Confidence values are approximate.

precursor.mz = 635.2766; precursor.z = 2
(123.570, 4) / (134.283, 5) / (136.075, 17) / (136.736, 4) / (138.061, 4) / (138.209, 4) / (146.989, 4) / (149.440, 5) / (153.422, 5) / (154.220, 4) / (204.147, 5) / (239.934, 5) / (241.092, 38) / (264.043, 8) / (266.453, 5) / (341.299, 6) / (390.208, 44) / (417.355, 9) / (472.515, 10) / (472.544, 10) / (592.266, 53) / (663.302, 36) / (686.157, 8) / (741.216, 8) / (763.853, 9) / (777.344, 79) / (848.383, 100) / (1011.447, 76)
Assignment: NGSYANASDGGTR
Estimated confidence: high, 99%
Modifications: none | Formula: C49H76N18O22 | Calculated mass: 1268.5382 Da | Error: +0.4 ppm | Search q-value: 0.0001 | Observed mass: 1268.539 Da
Peak labels:
390.208  y_4
592.266  y_6
663.302  y_7
777.344  y_8
848.383  y_9
1011.447  y_10
241.092  b_3-H2O
136.075  imm Y

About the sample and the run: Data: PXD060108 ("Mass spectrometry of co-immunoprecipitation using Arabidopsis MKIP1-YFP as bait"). Sample origin: Arabidopsis thaliana. Co-immunoprecipitation with anti-YFP beads coupled to shotgun proteomics was used to identify proteins bound to the plastid protein MKIP1 in Arabidopsis lines expressing MKIP1-YFP, with untransformed wild-type (Col-0) plants as controls. Three independent experiments with multiple replicate plants were analysed separately. The protease here was trypsin. Instrument for these spectra: Q Exactive. Peaks come from MaxQuant's processed lists, in which most multiply charged fragments are given as 1+.